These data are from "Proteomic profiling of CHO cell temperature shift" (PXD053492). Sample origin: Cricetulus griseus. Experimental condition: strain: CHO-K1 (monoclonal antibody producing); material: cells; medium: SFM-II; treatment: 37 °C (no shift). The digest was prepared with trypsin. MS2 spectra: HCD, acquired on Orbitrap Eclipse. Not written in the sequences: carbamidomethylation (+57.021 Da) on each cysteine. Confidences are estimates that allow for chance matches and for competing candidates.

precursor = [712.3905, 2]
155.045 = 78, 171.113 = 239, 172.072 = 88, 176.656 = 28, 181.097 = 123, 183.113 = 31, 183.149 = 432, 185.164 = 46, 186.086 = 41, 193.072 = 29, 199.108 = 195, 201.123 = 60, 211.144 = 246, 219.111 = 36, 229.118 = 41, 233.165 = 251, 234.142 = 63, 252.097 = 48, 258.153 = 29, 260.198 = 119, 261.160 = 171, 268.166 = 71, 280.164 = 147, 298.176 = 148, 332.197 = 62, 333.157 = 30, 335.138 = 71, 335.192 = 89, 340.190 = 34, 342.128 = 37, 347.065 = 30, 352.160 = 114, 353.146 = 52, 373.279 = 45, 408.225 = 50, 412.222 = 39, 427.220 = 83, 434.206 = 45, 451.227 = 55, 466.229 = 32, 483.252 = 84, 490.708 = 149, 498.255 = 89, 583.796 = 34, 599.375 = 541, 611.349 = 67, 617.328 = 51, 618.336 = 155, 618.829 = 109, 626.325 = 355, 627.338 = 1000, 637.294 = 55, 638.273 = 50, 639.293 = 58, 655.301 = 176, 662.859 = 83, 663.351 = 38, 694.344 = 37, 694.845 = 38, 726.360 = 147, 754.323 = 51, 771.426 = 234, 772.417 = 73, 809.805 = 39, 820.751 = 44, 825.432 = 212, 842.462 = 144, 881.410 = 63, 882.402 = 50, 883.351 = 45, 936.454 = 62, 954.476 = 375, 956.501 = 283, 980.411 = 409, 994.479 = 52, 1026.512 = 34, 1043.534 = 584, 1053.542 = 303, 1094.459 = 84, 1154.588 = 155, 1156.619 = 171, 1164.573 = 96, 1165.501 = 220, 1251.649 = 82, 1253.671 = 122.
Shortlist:
1. VAPLSNAGDPEIIK | 0.99
Mods: none
Error: -3.8 ppm
Protein: Nardilysin (Nrdc, A0A8C2MUW3)
Taxon: Cricetulus griseus
Neutral mass: 1422.766 Da
Marked peaks:
m/z 260.20: y2
m/z 373.28: y3
m/z 599.38: y5
m/z 771.43: y7
m/z 842.46: y8
m/z 956.50: y9
m/z 1043.53: y10
m/z 1156.62: y11
m/z 1253.67: y12
m/z 627.34: y12++
m/z 662.86: y13++
m/z 171.11: b2
m/z 268.17: b3
m/z 1164.57: b12
m/z 825.43: y8-NH3
m/z 1026.51: y10-NH3
m/z 618.34: y12-H2O++
m/z 618.83: y12-NH3++
m/z 280.16: internal PLS-H2O
m/z 298.18: internal PLS
m/z 342.13: internal DPE
m/z 483.25: internal PLSNA
Looks chimeric with: GNPTVEVDLYTSK, 2+, precursor 711.85. Ions: b2 172.07, y3 335.19, y4 498.26, y6 726.36, y8 954.48, y9 1053.54, y10 1154.59, y11 1251.65